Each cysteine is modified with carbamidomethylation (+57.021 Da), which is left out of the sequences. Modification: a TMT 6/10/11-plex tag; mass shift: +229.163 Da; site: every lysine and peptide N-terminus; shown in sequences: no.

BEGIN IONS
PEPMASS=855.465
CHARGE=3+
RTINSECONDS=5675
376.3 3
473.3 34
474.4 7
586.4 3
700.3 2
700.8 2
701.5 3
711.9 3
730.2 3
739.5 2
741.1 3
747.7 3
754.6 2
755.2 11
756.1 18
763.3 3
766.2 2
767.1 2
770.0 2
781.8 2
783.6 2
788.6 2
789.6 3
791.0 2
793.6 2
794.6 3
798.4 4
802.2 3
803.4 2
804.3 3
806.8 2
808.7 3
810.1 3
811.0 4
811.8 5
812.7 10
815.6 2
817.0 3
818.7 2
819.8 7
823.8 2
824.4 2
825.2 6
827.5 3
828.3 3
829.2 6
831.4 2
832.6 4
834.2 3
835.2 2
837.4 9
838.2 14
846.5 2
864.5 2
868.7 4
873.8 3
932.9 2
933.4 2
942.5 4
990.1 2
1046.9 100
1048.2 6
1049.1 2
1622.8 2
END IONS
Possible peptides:
  ILDMGFADTMNAIIENLPK (prob. 0.90)
Monoisotopic mass: 2563.3796 Da
Backbone bonds with an ion: 6 of 18
Protein match: Probable ATP-dependent RNA helicase DDX10 (Ddx10, Q80Y44)
Protein's organism: Mus musculus
Order taken from the database: I1-A7, D8-A12, I14-N16
Annotation: 376.3: y1 | 473.3: y2 | 474.4: y2 isotope | 586.4: y3 | 755.2: b12++ | 794.6: y12++ | 811.8: b13++ | 942.5: y6 | 990.1: b16++ | 1046.9: b17++ | 1622.8: b13

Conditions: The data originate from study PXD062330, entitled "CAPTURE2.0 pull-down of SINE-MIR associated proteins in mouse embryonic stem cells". The sample is from Mus musculus. Recorded for this sample: strain: embryonic stem cells; material: cells; extract: CAPTURE2.0 biotin pull-down (biotinylated dCas9 with MIR-targeting sgRNAs). Protease for the digest: trypsin. Mass spectrometer: Orbitrap Eclipse. Fragmentation method: CID. MS2 resolution: low (0.5 m/z tolerance).